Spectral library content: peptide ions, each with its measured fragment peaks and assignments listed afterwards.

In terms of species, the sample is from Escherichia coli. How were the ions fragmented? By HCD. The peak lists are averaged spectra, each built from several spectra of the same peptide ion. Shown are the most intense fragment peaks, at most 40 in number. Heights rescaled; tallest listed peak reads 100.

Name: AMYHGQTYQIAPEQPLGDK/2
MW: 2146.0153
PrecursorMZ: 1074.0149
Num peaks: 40
129.102 8 y1-H2O
136.076 9 immonium Y
147.113 10 y1
183.150 7
301.129 7 internal-YH
302.519 9
319.162 26 y3
383.193 17 internal-PLGD
432.245 7 y4
475.212 18 a4
503.207 19 b4
511.289 11 y5-H2O
529.299 100 y5
547.321 9
560.231 11 b5
639.348 9 y6-H2O
640.332 22 y6-NH3
657.359 8 y6
688.288 19 b6
737.350 7
771.327 9 b7-H2O
789.334 11 b7
883.452 84 y8
891.445 13 y16²⁺
934.388 8 b8-H2O
952.406 12 b8
954.491 42 y9
1008.946 22
1017.956 12
1056.566 11
1065.503 10 prec-NH3²⁺
1065.991 11 prec-NH3²⁺ iso1
1067.569 10 y10
1080.461 27 b9
1193.545 28 b10
1264.579 38 b11
1358.709 8 y12
1618.740 7 b14
1619.741 10 b14 iso1
1644.818 12 y15
ID confidence: confident, 99%

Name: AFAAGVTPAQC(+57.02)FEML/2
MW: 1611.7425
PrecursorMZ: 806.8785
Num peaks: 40
120.081 100 immonium F
124.492 17
124.499 17
124.509 25
124.519 28
124.529 24
124.537 22
124.546 18
124.553 21
124.559 16
132.102 21 y1
191.118 40 a2
219.113 63 b2
263.142 50 y2
277.118 23 internal-FE
280.111 15 internal-C(+57.02)F-CO
290.149 64 b3
297.155 50 internal-PAQ
299.171 14 internal-AAGV
301.784 29
308.106 17 internal-C(+57.02)F
338.207 22
398.203 18 internal-TPAQ
401.218 14
409.244 24
415.232 15
418.208 29 b5
437.148 36 internal-C(+57.02)FE
446.239 14
457.186 23 internal-PAQC(+57.02)
480.281 14
489.281 25 a6
501.245 17
517.276 34 b6
604.254 14 internal-PAQC(+57.02)F
618.324 21 b7
705.301 16
733.296 45 internal-PAQC(+57.02)FE
834.344 26
995.432 20 y8
ID confidence: confident, 99%

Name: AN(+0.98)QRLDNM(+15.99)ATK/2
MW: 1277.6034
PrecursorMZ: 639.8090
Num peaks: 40
97.472 5
101.071 7 immonium Q
102.055 5
110.071 7
129.102 32 y1-H2O
130.086 12 y1-NH3
147.113 27 y1
175.119 9
201.123 5
230.150 6 y2-H2O
248.160 23 y2
319.197 8 y3
402.234 3 y4-CH4SO
466.231 4 y4
480.714 7 b8²⁺
505.772 4
506.266 5
514.777 39 y9-CH4SO²⁺
537.770 6 y9-H2O²⁺
538.265 7 y9-NH3²⁺
546.776 49 y9²⁺
572.288 5 y10-CH4SO²⁺
580.275 6 y5
590.297 4
598.804 9
604.289 4 y10²⁺
607.315 26
607.810 100 prec-CH4SO²⁺
622.294 4
630.304 5
630.802 13 prec-H2O²⁺
698.356 7
699.343 11 b6
813.383 8 b7
814.375 4 b7 iso1
960.418 4 b8
967.457 6 b9-CH4SO
1031.455 5 b9
1068.503 4 b10-CH4SO
1132.501 4 b10
ID confidence: confident, 99%